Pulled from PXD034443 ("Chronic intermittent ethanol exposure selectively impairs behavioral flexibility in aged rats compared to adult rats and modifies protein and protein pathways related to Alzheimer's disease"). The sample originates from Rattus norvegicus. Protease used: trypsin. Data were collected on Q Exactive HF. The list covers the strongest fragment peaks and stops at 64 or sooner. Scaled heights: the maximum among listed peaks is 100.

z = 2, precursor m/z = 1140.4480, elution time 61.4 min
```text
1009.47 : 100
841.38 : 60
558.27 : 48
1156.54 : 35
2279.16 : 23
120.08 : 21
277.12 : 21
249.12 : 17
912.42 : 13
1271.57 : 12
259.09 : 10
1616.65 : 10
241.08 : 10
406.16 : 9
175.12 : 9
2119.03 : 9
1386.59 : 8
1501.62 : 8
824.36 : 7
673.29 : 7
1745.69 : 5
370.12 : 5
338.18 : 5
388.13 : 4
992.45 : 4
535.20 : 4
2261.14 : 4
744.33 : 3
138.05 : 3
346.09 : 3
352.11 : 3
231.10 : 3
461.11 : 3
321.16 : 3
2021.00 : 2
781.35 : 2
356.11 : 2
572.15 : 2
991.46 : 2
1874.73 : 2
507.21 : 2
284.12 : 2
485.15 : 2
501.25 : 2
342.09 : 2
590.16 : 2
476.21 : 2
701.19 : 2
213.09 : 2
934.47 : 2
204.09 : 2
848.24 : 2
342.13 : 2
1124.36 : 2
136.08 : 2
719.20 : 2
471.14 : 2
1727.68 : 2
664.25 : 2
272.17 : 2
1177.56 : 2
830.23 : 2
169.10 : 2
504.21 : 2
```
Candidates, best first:
  FEEEEDDDDFPAPADGYYR: confident
Calculated mass: 2278.8815 Da
Mass error: -0.0 ppm
Intensity explained: 86%
Cleavages seen: 17 of 18
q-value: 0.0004
Protein's organism: Rattus norvegicus
Order not fixed by the main ion series: F1-E2
Labelled peaks: 1009.47 [y9], 841.38 [y7], 558.27 [y4], 1156.54 [y10], 120.08 [immonium F], 277.12 [b2], 249.12 [a2], 912.42 [y8], 1271.57 [y11], 259.09 [EE internal], 1616.65 [y14], 241.08 [EE-H2O internal], 406.16 [b3], 175.12 [y1], 1386.59 [y12], 1501.62 [y13], 824.36 [y7-NH3], 673.29 [y5], 1745.69 [y15], 370.12 [EEE-H2O internal], 338.18 [y2], 388.13 [EEE internal], 992.45 [y9-NH3], 535.20 [b4], 744.33 [y6], 346.09 [DDD internal], 231.10 [EE-CO internal], 461.11 [DDDD internal], 321.16 [y2-NH3], 991.46 [y9-H2O], 1874.73 [y16], 507.21 [a4], 284.12 [PAD internal], 501.25 [y3], 1124.36 [b9], 136.08 [immonium Y], 1727.68 [y15-H2O], 664.25 [b5], 169.10 [PA internal], 504.21 [PADGY internal]